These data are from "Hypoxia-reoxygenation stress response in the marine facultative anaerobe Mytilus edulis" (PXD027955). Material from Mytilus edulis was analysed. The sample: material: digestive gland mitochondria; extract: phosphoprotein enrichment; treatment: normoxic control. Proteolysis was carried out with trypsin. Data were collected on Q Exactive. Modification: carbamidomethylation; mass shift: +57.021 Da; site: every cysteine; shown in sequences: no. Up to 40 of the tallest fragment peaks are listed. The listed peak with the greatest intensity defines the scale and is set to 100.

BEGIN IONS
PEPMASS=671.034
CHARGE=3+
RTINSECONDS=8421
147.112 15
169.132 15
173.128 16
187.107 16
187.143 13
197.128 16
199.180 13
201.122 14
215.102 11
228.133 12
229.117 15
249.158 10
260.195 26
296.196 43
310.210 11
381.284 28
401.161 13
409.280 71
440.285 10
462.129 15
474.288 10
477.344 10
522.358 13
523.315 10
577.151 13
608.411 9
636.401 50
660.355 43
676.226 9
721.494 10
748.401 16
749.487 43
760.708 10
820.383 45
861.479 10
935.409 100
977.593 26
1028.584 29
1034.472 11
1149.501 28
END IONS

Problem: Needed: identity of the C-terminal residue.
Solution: That is lysine (K).

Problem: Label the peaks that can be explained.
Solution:
147.11: y1
260.20: y2
474.29: y4
660.36: y6
820.38: y7
935.41: y8
1034.47: y9
1149.50: y10
310.21: b3
409.28: b4
522.36: b5
636.40: b7
749.49: b8
977.59: b10
381.28: a4
608.41: a7
721.49: a8
169.13: int PV-CO
187.11: int DV-CO
197.13: int PV
201.12: int LD-CO
215.10: int DV
228.13: int IGG
229.12: int LD
296.20: int PVV
401.16: int GEDV
462.13: int DCGE

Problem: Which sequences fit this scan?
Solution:
1. LPVVIGGLLDVDCGEDVIK | 99%

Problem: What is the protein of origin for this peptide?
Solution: Clathrin heavy chain (MEDL_5852, A0A8S3Q3R5), residues 818 to 836.